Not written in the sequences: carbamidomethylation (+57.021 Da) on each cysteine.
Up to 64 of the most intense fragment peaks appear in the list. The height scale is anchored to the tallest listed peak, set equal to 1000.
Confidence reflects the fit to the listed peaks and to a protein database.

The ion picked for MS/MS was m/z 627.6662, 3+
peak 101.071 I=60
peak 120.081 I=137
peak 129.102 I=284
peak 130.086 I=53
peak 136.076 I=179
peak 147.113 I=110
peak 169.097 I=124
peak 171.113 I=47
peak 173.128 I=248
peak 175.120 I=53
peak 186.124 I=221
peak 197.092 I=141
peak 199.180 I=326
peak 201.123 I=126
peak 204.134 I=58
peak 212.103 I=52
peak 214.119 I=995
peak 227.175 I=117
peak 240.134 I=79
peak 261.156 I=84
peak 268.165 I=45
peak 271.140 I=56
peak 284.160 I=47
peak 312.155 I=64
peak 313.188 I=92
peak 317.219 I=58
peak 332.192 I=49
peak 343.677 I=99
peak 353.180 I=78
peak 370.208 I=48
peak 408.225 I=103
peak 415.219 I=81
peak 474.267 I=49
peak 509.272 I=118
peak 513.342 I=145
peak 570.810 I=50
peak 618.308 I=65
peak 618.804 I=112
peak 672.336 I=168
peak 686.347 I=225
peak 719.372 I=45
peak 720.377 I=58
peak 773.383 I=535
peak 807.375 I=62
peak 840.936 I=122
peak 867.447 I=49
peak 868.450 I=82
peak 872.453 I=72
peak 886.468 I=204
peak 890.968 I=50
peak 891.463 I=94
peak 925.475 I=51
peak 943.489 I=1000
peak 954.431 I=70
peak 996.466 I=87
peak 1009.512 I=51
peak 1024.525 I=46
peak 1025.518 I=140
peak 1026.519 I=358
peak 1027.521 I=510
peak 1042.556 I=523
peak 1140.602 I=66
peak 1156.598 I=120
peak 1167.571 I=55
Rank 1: TVYQGIKEYLPDAEVR
Reliability: fairly high, 90%
Modifications: none
Formula: C85H133N21O27
Precursor error: +4.7 ppm
Share of listed intensity explained: 12%
Bonds covered: 4 of 15
Measured neutral mass: 1879.977 Da
Peaks accounted for:
101.071 imm. Q
136.076 imm. Y
173.128 a2
175.120 y1
201.123 b2
343.677 y6++
474.267 y4
686.347 y6
840.936 y14++
Probably co-isolated: VNVGLTYTFGGK (2+), giving y1 147.113, y2 204.134, b2 214.119, y3 261.156, b3 313.188, b4 370.208, y4 408.225, y5 509.272, y6 672.336, y7 773.383, y8 886.468, y9 943.489, y10 1042.556, y11 1156.598

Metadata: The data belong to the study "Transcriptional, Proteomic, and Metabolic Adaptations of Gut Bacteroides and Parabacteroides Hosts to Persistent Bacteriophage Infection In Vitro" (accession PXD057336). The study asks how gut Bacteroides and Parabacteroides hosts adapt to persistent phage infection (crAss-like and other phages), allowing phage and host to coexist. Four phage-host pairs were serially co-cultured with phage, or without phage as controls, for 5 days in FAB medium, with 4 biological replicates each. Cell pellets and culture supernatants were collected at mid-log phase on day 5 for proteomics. Cleaved with trypsin. Note that the data were acquired on Orbitrap Exploris 480 with HCD fragmentation.